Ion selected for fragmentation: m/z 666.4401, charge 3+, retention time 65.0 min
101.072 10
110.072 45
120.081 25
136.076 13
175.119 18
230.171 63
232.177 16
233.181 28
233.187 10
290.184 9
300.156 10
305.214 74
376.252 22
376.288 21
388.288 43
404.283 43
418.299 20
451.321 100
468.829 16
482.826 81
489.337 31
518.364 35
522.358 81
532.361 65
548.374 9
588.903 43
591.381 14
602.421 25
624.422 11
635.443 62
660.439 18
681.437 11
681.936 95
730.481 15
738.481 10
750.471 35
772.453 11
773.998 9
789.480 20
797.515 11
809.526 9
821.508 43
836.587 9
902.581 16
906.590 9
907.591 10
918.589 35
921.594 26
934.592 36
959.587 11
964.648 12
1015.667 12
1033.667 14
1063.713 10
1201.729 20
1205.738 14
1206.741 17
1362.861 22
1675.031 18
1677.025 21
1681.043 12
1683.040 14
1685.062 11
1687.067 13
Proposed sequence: [+304.2071]-VK[+304.2071]QVLADIAK[+304.2071]
Estimated probability: 99%
Competing matches: n/a
PTMs: a TMTpro tag on the N-terminus, a TMTpro tag on K2 and a TMTpro tag on K10 | Explained intensity: 55% | Bond coverage: 9 of 9 | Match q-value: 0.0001 | Source protein: La-related protein 7 (Larp7, Q05CL8) | Location: 25-34 | Observed mass: 1996.298 Da | Residues the ladder does not order: none
What each peak is:
101.072 10 imm(Q)
110.072 45 none
120.081 25 none
136.076 13 none
175.119 18 none
230.171 63 none
232.177 16 none
233.181 28 none
233.187 10 none
290.184 9 none
300.156 10 int LAD
305.214 74 whole tag
376.252 22 none
376.288 21 a1+
388.288 43 none
404.283 43 b1+
418.299 20 none
451.321 100 y1+
468.829 16 none
482.826 81 b3++
489.337 31 none
518.364 35 none
522.358 81 y2+
532.361 65 b4++
548.374 9 none
588.903 43 b5++
591.381 14 none
602.421 25 none
624.422 11 b6++
635.443 62 y3+
660.439 18 prec-H2O+++
681.437 11 none
681.936 95 b7++
730.481 15 none
738.481 10 b8++
750.471 35 y4+
772.453 11 none
773.998 9 b9++
789.480 20 none
797.515 11 y9++
809.526 9 none
821.508 43 y5+
836.587 9 b2+
902.581 16 none
906.590 9 none
907.591 10 none
918.589 35 none
921.594 26 none
934.592 36 y6+
959.587 11 none
964.648 12 b3+
1015.667 12 none
1033.667 14 y7+
1063.713 10 b4+
1201.729 20 none
1205.738 14 none
1206.741 17 none
1362.861 22 b7+
1675.031 18 none
1677.025 21 none
1681.043 12 none
1683.040 14 none
1685.062 11 none
1687.067 13 none

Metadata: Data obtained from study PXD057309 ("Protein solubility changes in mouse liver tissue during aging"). The sample was obtained from Mus musculus. Digestion of the proteins employed trypsin. Instrument used: Orbitrap Exploris 480. Fragmentation used: HCD.